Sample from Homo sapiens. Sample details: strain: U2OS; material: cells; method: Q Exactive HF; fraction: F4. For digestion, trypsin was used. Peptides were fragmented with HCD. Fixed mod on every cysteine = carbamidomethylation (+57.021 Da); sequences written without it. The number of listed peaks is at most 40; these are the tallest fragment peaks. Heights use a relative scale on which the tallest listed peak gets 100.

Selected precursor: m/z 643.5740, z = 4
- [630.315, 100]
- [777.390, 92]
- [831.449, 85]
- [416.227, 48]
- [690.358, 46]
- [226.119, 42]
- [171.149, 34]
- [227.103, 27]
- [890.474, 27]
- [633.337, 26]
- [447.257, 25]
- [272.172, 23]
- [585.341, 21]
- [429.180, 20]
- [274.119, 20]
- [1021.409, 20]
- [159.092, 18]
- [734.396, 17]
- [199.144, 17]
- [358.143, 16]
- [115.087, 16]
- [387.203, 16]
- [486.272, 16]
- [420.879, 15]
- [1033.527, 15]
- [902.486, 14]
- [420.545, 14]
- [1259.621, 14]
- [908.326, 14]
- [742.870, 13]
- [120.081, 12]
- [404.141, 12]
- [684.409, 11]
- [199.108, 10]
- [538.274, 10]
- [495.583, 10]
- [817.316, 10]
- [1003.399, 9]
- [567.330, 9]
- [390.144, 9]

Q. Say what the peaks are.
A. y(2) at 272.172; y(4) at 538.274; y(6) at 734.396; y(7) at 831.449; y(7)^2 at 416.227; y(8) at 902.486; y(9) at 1033.527; y(11) at 1259.621; y(11)^2 at 630.315; y(11)^3 at 420.545; y(13)^2 at 742.870; y(13)^3 at 495.583; b(2) at 199.144; b(5) at 585.341; b(6) at 684.409; b(5)-H2O at 567.330; a(2) at 171.149; internal PE-CO at 199.108; internal PQ at 226.119; internal PE at 227.103; internal SW at 274.119; internal PEM at 358.143; internal SWL at 387.203; internal SSDN at 404.141; internal PEMA at 429.180; internal VSWL at 486.272; W immonium at 159.092; y(11)^3 isotope at 420.879

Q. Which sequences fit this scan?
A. VVSWLVSSDNPQPEMAPPVHEPR (confidence 99%)

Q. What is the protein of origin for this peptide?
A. Segment polarity protein dishevelled homolog DVL-2 (DVL2, O14641), residues 85 to 107.

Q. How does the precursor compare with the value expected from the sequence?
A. Theory gives m/z 643.5720; the error is then +3.2 ppm.

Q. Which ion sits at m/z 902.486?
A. For m/z 902.486, the assignment is y(8): the last 8 residues (APPVHEPR), charge 1+.